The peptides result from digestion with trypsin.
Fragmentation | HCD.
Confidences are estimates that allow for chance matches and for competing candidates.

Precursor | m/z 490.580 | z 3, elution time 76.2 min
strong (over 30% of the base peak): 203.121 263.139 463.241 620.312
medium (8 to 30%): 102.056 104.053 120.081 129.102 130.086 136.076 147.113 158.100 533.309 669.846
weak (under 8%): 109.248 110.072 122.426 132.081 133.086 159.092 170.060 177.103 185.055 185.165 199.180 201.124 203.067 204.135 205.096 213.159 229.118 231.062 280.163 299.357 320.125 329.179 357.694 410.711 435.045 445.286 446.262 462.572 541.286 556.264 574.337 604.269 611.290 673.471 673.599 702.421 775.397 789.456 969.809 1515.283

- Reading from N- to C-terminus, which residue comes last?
  K, lysine.

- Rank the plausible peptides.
  MVGFDMSKEAARK 99%

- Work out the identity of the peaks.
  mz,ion
620.312,y11++
203.121,a2
129.102,y1-H2O
147.113,y1
120.081,immonium F
104.053,immonium M
669.846,y12++
130.086,y1-NH3
102.056,immonium E
574.337,y5
789.456,y7
702.421,y6
320.125,internal-GFD
445.286,y4

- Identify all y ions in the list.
  y1, y4, y5, y6, y7, y11 and y12.

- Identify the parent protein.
  Sterol carrier protein 2 (SCP2, P22307), residues 275 to 287.